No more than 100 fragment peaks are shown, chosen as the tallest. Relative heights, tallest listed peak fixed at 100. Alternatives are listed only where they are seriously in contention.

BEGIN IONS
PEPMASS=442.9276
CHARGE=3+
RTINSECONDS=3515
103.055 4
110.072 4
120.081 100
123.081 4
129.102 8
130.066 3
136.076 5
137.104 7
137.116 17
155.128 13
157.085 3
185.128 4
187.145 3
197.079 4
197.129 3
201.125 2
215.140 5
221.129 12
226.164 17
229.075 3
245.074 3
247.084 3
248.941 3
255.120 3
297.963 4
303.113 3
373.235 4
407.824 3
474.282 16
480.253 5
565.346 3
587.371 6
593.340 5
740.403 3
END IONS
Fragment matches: 155.128 is y1, 226.164 is y2, 373.235 is y3, 474.282 is y4, 587.371 is y5, 480.253 is b4, 593.340 is b5, 740.403 is b6, 137.116 is y1-H2O, 565.346 is a5, 187.145 is int LT-CO, 197.129 is int LT-H2O, 215.140 is int LT, 120.081 is imm F
Possible peptides:
#1 K[Label:13C(6)15N(2)]VEDLFLTFAK[Label:13C(6)15N(2)] (confident)
Modified residues: a heavy SILAC label on K1 and a heavy SILAC label on K11 | Formula: C51[13C]12H99N9[15N]4O17 | Calculated mass: 1325.7566 Da | Backbone bonds with an ion: 7 of 10 | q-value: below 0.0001 | Neutral mass: 1325.761 Da | Residues the ladder does not order: K1-D4

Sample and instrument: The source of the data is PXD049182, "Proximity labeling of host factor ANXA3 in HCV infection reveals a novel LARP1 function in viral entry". The sample: organism: Homo sapiens; hepatitis C virus; strain: Huh7.5; material: cell lysate streptavidin pull-down; extract: biotinylated proteins, streptavidin enrichment, in-gel trypsin digest. The digest was prepared with trypsin. Instrument and fragmentation method: Q Exactive, HCD.